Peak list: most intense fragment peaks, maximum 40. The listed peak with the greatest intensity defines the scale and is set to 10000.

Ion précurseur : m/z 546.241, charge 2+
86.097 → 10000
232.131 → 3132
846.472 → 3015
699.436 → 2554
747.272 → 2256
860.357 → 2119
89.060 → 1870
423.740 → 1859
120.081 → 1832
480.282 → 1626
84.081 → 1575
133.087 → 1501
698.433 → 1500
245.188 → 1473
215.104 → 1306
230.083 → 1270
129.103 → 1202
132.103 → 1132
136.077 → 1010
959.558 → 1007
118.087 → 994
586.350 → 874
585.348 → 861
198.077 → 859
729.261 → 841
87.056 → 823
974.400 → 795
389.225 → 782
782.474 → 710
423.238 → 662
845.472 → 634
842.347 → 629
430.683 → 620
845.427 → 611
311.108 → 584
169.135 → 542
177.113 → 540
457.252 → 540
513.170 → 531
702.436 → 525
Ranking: {"YM(+15.99)SDSFINV": "high, 99%"}
Modifications: oxidation on M2
Chemical formula: C48H70N10O17S
Calculated monoisotopic mass: 1090.4641 Da
Bond coverage: 5 of 8
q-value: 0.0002
Protein: G patch domain-containing protein 11 (GPATCH11, Q8N954)
Position in protein: 33-41
Protein's organism: Homo sapiens
Measured neutral mass: 1090.467 Da
Peaks accounted for:
m/z 86.097: imm. L/I
m/z 87.056: imm. N
m/z 118.087: y1
m/z 120.081: imm. F
m/z 136.077: imm. Y
m/z 215.104: y2-NH3
m/z 232.131: y2
m/z 311.108: b2
m/z 513.170: b4
m/z 729.261: b6-H2O
m/z 747.272: b6
m/z 842.347: b7-H2O
m/z 860.357: b7
m/z 974.400: b8

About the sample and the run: Sampled organism(s): Homo sapiens. The sample: run type: fraction series; strain: SK-N-MC expressing HLA-A*02:01; material: cells; health: Ewing sarcoma; treatment: interferon gamma; dose: 100 IU/mL; time: 24 h; extract: HLA class I peptides (bb7.2 immunoprecipitation); fraction: 4. The analysis was done without digesting the sample with a protease. Precursors were fragmented using HCD; instrument: Orbitrap Fusion.